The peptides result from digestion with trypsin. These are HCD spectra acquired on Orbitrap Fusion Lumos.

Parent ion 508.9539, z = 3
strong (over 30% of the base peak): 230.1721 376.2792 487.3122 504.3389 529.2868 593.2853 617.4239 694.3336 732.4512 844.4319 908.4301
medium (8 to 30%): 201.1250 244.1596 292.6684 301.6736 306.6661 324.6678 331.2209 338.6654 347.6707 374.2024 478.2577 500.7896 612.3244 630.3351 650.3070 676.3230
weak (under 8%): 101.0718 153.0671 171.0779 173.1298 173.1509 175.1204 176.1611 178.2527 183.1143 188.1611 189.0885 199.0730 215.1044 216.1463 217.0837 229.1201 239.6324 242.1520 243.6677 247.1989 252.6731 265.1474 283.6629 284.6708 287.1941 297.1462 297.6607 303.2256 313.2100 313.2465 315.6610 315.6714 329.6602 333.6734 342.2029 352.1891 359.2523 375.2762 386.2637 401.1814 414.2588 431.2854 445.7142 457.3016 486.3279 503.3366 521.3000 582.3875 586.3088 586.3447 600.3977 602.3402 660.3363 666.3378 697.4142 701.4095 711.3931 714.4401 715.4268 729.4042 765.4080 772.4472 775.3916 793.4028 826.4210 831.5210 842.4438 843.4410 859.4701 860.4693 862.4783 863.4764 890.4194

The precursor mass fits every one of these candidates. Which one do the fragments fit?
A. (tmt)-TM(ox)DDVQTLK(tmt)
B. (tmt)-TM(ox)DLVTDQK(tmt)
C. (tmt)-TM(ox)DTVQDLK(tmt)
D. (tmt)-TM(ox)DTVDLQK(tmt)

D

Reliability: secure
Annotation: y(1) 376.2792; y(2) 504.3389; y(2)^2+ 252.6731; y(3) 617.4239; y(4) 732.4512; y(5) 831.5210; b(1) 331.2209; b(2) 478.2577; b(3) 593.2853; b(4) 694.3336; b(5) 793.4028; b(6) 908.4301; y(1)-NH3 359.2523; y(2)-H2O 486.3279; y(2)-NH3 487.3122; y(2)-NH3^2+ 244.1596; y(3)-NH3 600.3977; y(4)-H2O 714.4401; y(4)-NH3 715.4268; b(2)-CH4SO 414.2588; b(3)-CH4SO 529.2868; b(4)-CH4SO 630.3351; b(4)-H2O 676.3230; b(5)-CH4SO 729.4042; b(5)-H2O 775.3916; b(6)-CH4SO 844.4319; b(6)-H2O 890.4194; a(1) 303.2256; a(4) 666.3378; a(5) 765.4080; internal-TV-CO 173.1298; internal-TV-H2O 183.1143; internal-DT-CO 189.0885; internal-DT-H2O 199.0730; internal-TV 201.1250; internal-VD 215.1044; internal-DT 217.0837; internal-DL 229.1201; internal-LQ 242.1520; immonium Q 101.0718; whole tag 230.1721